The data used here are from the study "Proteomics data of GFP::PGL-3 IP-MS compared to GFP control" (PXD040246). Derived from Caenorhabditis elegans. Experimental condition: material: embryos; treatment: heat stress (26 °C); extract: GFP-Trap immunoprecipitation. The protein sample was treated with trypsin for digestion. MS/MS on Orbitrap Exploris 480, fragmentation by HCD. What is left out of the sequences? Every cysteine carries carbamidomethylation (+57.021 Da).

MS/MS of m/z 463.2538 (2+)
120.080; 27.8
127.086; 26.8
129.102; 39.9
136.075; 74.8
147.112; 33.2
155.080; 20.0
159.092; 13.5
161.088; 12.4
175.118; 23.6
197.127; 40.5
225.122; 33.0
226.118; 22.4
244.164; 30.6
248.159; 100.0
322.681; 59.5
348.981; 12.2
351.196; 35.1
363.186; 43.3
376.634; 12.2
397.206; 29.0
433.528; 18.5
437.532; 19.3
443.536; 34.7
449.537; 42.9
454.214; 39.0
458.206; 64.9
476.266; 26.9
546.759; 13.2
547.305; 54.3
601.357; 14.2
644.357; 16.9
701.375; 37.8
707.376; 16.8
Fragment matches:
- 147.112: y1 +K
- 248.159: y2 +T
- 363.186: y3 +D
- 476.266: y4 +L
- 547.305: y5 +A
- 644.357: y6 +P
- 322.681: y6++
- 701.375: y7 +G
- 351.196: y7++
- 225.122: b2 +(-17.03)-QL
- 129.102: y1-H2O
- 197.127: a2
- 127.086: GP-CO internal
- 155.080: GP internal
- 226.118: GPA internal
- 397.206: PALD internal
Candidates:
1) (-17.03)-QLGPALDTK, probability 99%
Chemical formula: C41H68N10O14; Calculated mass: 924.4916 Da; Bond coverage: 7 of 8; Source protein: SWI/SNF-related matrix-associated actin-dependent regulator of chromatin subfamily A containing DEAD/H box 1 homolog (smrd-1, G5EDG2)